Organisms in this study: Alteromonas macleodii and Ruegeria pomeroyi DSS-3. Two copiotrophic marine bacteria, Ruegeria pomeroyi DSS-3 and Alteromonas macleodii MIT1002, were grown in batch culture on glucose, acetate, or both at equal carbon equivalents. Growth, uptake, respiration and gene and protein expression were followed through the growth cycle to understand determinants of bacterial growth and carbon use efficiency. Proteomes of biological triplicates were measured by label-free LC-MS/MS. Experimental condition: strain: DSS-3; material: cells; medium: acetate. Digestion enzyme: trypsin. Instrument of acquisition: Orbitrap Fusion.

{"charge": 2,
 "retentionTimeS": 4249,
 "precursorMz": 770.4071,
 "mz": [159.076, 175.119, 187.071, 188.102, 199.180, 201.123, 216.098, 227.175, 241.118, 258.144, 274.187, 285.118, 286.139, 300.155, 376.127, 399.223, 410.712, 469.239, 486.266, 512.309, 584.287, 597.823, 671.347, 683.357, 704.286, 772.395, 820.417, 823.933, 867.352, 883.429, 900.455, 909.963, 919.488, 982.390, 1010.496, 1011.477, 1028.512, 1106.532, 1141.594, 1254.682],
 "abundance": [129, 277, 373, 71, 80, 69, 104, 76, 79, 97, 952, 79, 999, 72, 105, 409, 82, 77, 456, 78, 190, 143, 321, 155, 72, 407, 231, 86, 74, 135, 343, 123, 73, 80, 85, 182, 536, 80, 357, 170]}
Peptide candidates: {"DAVLLQQTGQPDVR": "99%"}
Modifications: none
Error: -3.6 ppm
Matched intensity: 77%
Cleavages seen: 10 of 13
From protein: histidine kinase (ntrY, Q5LRN9)
Residues: 592-605
Precursor neutral mass: 1538.800 Da
Matched peaks:
159.08	a2
175.12	y1
187.07	b2
199.18	internal LL-CO
227.18	internal LL
258.14	a3
274.19	y2
286.14	b3
399.22	b4
469.24	y4-NH3
486.27	y4
512.31	b5
671.35	y6
772.40	y7
883.43	y8-NH3
900.46	y8
1010.50	y9-H2O
1011.48	y9-NH3
1028.51	y9
1141.59	y10
1254.68	y11